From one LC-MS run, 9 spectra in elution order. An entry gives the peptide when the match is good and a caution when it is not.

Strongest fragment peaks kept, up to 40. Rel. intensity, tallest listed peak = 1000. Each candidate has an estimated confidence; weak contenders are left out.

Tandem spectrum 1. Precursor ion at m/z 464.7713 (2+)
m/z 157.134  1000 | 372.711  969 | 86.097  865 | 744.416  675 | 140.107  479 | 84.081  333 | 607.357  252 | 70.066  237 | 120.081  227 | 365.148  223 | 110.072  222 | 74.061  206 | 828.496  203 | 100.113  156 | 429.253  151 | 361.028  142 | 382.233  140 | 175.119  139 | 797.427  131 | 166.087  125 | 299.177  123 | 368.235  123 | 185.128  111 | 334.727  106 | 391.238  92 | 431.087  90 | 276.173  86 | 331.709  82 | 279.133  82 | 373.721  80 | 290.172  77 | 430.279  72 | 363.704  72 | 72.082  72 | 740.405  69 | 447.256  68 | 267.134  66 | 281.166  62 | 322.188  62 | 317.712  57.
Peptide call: AIHRK(+56.03)TF 90%
Monoisotopic mass: 927.5290 Da | Bond coverage: 5 of 6 | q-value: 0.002 | Protein match: Beta-centractin (ACTR1B, P42025) | Position in protein: 370-376
Peaks accounted for:
157.134 a2
372.711 y5++
86.097 imm(L/I)
744.416 y5
607.357 y4
120.081 imm(F)
110.072 imm(H)
74.061 imm(T)
429.253 y6++
382.233 b6++
166.087 y1
185.128 b2
331.709 b5++
373.721 b6-NH3++
363.704 y5-H2O++
267.134 y2
322.188 b3

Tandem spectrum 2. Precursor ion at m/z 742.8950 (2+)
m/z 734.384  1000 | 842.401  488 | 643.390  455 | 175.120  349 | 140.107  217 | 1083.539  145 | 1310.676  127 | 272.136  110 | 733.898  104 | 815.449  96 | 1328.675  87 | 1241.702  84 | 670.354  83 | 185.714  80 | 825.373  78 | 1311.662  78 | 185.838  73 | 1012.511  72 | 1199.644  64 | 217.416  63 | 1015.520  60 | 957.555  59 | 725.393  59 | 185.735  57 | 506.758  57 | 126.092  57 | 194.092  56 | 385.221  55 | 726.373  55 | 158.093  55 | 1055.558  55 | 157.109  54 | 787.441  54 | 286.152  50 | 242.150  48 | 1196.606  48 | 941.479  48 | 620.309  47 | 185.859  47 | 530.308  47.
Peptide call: REK(+56.03)AEGDVAALNR 90%
Monoisotopic mass: 1483.7743 Da | Bond coverage: 9 of 12 | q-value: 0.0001 | Protein match: Tropomyosin alpha-4 chain (TPM4, P67936) | Position in protein: 42-54
Peaks accounted for:
734.384 precursor-NH3++
842.401 b7
643.390 y6
175.120 y1
1083.539 b10
1310.676 b12
272.136 y2-NH3
733.898 precursor-H2O++
815.449 y8
1328.675 y12
670.354 b5
825.373 b7-NH3
1311.662 y12-NH3
1012.511 b9
1199.644 y11
1015.520 y10
506.758 b9++
385.221 y3-NH3
158.093 y1-NH3
1055.558 a10
157.109 y1-H2O
286.152 b2
242.150 VAA internal
941.479 b8

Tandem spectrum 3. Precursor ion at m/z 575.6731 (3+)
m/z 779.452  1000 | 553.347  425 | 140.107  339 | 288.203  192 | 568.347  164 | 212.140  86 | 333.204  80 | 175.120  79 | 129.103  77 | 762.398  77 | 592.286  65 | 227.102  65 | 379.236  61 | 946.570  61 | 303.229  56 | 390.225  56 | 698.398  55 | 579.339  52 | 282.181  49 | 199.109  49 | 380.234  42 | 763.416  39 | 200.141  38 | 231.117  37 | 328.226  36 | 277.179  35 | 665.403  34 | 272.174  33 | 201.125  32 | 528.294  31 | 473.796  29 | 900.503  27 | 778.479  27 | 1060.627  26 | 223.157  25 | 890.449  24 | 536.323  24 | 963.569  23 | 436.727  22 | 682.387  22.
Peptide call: LSAKPAPPK(+56.03)PEPK(+56.03)PR 90%
Monoisotopic mass: 1723.9985 Da | Bond coverage: 9 of 14 | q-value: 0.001 | Protein match: High mobility group nucleosome-binding domain-containing protein 3 (HMGN3, Q15651) | Position in protein: 30-44
Peaks accounted for:
779.452 y6
553.347 y4
568.347 b6
333.204 b7++
175.120 y1
227.102 PE internal
379.236 PPK(+56.03) internal
946.570 b9
390.225 y6++
579.339 y9++
282.181 PK(+56.03) internal
199.109 PE-CO internal
200.141 AK internal
277.179 y4++
665.403 b7
272.174 y2
201.125 b2
473.796 b9++
1060.627 y8
536.323 y4-NH3
963.569 y7
682.387 y5

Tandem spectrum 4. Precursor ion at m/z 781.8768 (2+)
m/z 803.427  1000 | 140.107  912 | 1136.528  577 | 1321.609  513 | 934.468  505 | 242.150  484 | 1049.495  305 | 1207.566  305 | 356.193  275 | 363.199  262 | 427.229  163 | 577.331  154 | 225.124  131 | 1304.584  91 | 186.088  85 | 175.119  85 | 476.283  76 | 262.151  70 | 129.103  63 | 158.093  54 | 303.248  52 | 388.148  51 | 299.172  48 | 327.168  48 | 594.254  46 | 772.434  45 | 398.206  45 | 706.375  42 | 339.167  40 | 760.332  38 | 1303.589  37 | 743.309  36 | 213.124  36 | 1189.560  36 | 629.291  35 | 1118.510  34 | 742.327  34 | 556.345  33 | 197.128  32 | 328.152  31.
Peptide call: GK(+56.03)NASDMPETITSR 90%
Monoisotopic mass: 1561.7406 Da | Bond coverage: 12 of 13 | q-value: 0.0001 | Protein match: Signal peptide peptidase (HM13, Q8TCT9) | Position in protein: 60-73
Peaks accounted for:
803.427 y7
1136.528 y10
1321.609 y12
934.468 y8
242.150 b2
1049.495 y9
1207.566 y11
356.193 b3
363.199 y3
427.229 b4
577.331 y5
225.124 b2-NH3
1304.584 y12-NH3
186.088 NA internal
175.119 y1
476.283 y4
262.151 y2
158.093 y1-NH3
388.148 NASD internal
299.172 K(+56.03)N internal
706.375 y6
339.167 b3-NH3
760.332 b7
1303.589 y12-H2O
743.309 b7-NH3
1189.560 y11-H2O
629.291 b6
1118.510 y10-H2O
742.327 b7-H2O
328.152 PET internal

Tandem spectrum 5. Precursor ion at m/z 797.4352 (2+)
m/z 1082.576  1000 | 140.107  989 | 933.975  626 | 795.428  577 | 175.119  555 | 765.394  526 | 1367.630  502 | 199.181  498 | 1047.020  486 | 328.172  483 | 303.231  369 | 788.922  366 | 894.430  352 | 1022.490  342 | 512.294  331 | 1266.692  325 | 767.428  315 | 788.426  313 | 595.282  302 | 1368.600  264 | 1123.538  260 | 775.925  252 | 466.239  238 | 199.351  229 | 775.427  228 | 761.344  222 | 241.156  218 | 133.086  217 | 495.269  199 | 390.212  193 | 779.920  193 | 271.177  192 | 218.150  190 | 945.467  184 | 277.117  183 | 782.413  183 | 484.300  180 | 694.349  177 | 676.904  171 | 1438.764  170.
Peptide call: GGGRK(+56.03)PWPQK(+56.03)GTGR 40% or other 60%
Peaks accounted for:
1082.576 y9
795.428 b7
175.119 y1
328.172 b4
788.922 precursor-NH3++
512.294 b5
1266.692 y10
767.428 a7
788.426 precursor-H2O++
495.269 b5-NH3
390.212 y4
782.413 y7-NH3
484.300 a5

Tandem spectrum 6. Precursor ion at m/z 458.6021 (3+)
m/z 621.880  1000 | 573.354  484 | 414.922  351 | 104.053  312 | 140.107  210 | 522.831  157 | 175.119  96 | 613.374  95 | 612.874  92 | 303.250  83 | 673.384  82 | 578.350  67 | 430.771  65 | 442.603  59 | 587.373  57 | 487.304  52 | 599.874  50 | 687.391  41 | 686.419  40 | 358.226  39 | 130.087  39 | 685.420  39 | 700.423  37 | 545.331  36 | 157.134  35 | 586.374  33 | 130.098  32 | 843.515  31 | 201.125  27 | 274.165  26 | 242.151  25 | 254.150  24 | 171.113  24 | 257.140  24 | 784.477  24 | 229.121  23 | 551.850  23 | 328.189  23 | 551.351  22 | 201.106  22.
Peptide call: MPTK(+56.03)TLRITTR 90%
Monoisotopic mass: 1372.7861 Da | Bond coverage: 5 of 10 | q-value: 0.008 | Protein match: Small ribosomal subunit protein uS10 (RPS20, P60866) | Position in protein: 56-66
Peaks accounted for:
621.880 y10++
573.354 y9++
414.922 y10+++
104.053 imm(M)
522.831 y8++
175.119 y1
613.374 y10-NH3++
612.874 y10-H2O++
430.771 y7++
201.106 a2

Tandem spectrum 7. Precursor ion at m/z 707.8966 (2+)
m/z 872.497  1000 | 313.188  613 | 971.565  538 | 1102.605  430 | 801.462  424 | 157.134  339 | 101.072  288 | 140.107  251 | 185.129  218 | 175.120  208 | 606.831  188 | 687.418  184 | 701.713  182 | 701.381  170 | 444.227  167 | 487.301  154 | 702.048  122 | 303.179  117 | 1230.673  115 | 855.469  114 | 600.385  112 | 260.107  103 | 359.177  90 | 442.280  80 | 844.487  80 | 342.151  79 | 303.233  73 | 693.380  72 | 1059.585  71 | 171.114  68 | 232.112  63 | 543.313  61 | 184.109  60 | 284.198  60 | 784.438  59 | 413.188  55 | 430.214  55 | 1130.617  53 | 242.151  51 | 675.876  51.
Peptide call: AIQMVANSLK(+56.03)QR 90%
Monoisotopic mass: 1413.7762 Da | Bond coverage: 10 of 11 | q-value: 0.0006 | Protein match: RAC-beta serine/threonine-protein kinase (AKT2, P31751) | Position in protein: 102-113
Peaks accounted for:
872.497 y7
313.188 b3
971.565 y8
1102.605 y9
801.462 y6
157.134 a2
101.072 imm(Q)
185.129 b2
175.120 y1
606.831 y10-H2O++
687.418 y5
444.227 b4
487.301 y3
303.179 y2
1230.673 y10
855.469 y7-NH3
600.385 y4
260.107 QM internal
359.177 QMV internal
171.114 VA internal
232.112 QM-CO internal
784.438 y6-NH3
430.214 QMVA internal
242.151 IQ internal

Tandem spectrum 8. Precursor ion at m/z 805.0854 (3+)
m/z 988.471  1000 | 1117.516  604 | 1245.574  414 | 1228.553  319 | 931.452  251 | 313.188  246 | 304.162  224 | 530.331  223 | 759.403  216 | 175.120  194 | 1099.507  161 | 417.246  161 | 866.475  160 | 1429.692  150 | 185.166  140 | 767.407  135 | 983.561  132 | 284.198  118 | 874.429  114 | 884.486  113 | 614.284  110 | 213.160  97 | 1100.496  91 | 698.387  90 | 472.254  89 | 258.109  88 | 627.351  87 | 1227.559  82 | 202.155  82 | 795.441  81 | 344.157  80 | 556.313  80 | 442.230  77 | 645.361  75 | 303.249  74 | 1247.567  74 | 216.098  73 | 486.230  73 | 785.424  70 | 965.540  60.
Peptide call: VLSQQAASVVK(+56.03)QEGGDNDLIER as its M+1 isotope 90%
Monoisotopic mass: 2411.2292 Da | Bond coverage: 18 of 21 | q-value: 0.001 | Protein match: Adenylosuccinate lyase (ADSL, P30566) | Position in protein: 405-426
Peaks accounted for:
988.471 y9
1117.516 y10
1245.574 y11
1228.553 y11-NH3
931.452 y8
313.188 K(+56.03)Q internal
304.162 y2
530.331 y4
759.403 y6
175.120 y1
1099.507 y10-H2O
417.246 y3
866.475 b9-H2O
1429.692 y12
185.166 a2
767.407 b8-H2O
983.561 b10
284.198 VK(+56.03) internal
874.429 y7
884.486 b9
614.284 y11-H2O++
213.160 b2
1100.496 y10-NH3
698.387 b7
258.109 QE internal
627.351 b6
1227.559 y11-H2O
344.157 SQQ internal
556.313 b5
442.230 K(+56.03)QE internal
645.361 y5
216.098 SQ internal
486.230 y9-NH3++
785.424 b8
965.540 b10-H2O

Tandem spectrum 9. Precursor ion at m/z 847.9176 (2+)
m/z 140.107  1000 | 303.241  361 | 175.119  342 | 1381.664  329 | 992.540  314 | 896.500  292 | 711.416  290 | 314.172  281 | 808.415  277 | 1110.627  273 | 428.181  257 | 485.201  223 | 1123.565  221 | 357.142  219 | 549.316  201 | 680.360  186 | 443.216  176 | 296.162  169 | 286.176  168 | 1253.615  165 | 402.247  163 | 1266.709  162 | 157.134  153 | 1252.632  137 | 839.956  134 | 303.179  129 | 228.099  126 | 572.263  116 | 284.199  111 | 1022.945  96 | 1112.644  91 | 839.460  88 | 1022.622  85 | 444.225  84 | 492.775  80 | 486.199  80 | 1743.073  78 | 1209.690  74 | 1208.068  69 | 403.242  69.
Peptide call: K(+56.03)EEEMK(+56.03)QMFVQR 85% or (+56.03)-KEEEMK(+56.03)QMFVQR 5%
The fragments leave the site open.
Monoisotopic mass: 1693.8168 Da | Bond coverage: 10 of 11 | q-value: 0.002 | Protein match: Septin-10 (SEPTIN10, Q9P0V9) | Position in protein: 362-373
Peaks accounted for under the best match:
175.119 y1
1381.664 y10
992.540 y7
314.172 b2
808.415 y6
1123.565 y8
549.316 y4
680.360 y5
443.216 b3
296.162 b2-H2O
286.176 a2
402.247 y3
157.134 a1
1252.632 y9
303.179 y2
572.263 b4
444.225 MK(+56.03)Q internal

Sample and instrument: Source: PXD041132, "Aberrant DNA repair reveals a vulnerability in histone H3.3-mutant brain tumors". Organism: Homo sapiens. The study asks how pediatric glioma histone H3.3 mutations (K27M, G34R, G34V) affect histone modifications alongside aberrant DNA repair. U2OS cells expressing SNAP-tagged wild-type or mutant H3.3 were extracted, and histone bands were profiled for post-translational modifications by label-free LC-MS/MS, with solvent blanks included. Peptides were generated by digestion with trypsin. Fragmentation by HCD; spectra measured on Q Exactive HF.